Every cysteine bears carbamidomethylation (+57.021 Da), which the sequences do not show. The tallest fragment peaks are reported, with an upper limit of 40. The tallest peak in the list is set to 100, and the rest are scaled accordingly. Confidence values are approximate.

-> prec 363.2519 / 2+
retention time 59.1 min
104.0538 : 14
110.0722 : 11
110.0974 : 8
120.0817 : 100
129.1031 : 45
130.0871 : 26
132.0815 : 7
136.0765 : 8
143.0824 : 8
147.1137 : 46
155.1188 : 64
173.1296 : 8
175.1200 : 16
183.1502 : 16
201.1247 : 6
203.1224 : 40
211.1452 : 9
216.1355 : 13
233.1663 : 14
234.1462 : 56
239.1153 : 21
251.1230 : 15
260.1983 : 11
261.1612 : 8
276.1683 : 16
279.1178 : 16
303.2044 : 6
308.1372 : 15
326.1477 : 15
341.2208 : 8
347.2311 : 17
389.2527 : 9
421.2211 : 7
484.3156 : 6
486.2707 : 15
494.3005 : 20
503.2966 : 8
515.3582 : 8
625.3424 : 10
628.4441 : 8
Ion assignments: {"147.1137": "y1", "303.2044": "y3", "515.3582": "y5", "628.4441": "y6", "211.1452": "b2", "129.1031": "y1-H2O", "130.0871": "y1-NH3", "183.1502": "a2"}
Candidates, best first:
* PLLVGVK (0.95)
PTMs: none
Error: +6.2 ppm
Intensity explained: 22%
Protein match: Glutamine--fructose-6-phosphate aminotransferase [isomerizing] (GFA1, P53704)
Taxon: Candida albicans
Cleavage: one end was not made by the enzyme

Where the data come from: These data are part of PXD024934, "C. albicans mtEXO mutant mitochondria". Sample species: Candida albicans. Experimental condition: material: isolated mitochondria; extract: FASP trypsin digest. Digestion of the proteins employed trypsin. Fragmentation by HCD; spectra measured on LTQ Orbitrap Elite.